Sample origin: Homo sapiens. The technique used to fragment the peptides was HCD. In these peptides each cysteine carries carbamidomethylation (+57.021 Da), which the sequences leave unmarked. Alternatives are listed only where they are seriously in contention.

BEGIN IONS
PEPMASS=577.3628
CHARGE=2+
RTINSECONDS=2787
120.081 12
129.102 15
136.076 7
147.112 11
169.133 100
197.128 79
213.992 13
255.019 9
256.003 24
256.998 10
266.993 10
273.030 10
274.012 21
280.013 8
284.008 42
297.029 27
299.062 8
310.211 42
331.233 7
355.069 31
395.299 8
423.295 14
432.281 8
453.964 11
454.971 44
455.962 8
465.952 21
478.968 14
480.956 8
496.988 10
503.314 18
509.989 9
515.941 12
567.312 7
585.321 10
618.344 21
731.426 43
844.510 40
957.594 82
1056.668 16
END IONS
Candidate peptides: {"PVLLLDATALK": "confident, 99%"}
Modifications: none
Precursor error: -0.7 ppm
Matched intensity: 57%
Protein match: Interferon-related developmental regulator 2 (IFRD2, Q12894)
Observed mass: 1152.711 Da
Ion assignments:
169.133,a2+
957.594,y9+
197.128,b2+
731.426,y7+
310.211,b3+
844.510,y8+
618.344,y6+
503.314,y5+
1056.668,y10+
129.102,y1-H2O+
423.295,b4+
147.112,y1+
395.299,a4+
432.281,y4+
331.233,y3+